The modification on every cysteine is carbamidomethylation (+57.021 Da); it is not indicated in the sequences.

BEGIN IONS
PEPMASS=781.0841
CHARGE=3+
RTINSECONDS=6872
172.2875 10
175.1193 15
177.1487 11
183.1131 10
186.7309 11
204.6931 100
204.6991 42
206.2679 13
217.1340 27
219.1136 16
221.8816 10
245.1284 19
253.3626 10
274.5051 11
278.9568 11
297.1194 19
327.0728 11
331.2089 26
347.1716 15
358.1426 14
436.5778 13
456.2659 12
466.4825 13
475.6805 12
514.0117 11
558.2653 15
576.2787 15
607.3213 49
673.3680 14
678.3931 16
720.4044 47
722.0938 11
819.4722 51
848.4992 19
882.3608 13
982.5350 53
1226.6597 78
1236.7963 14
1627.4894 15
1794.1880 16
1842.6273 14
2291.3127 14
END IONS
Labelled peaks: 175.1193: y1, 219.1136: b2, 331.2089: y3, 347.1716: b3, 607.3213: y5, 673.3680: b6, 720.4044: y6, 819.4722: y7, 982.5350: y8, 1226.6597: y10
ID: FAQVNLLSNQPFYVIFEGVR, probability 0.99
PTMs: none
Elemental formula: C111H165N27O29
Mass error: +1.6 ppm
Share of listed intensity explained: 40%
Backbone bonds with an ion: 10 of 19
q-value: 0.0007
Measured neutral mass: 2340.230 Da
Residues the ladder does not order: F1-A2, V4-L6, L7-Q10, P11-F12, F16-E17, G18-V19

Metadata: Proteolysis: trypsin. The spectra were recorded on Q Exactive.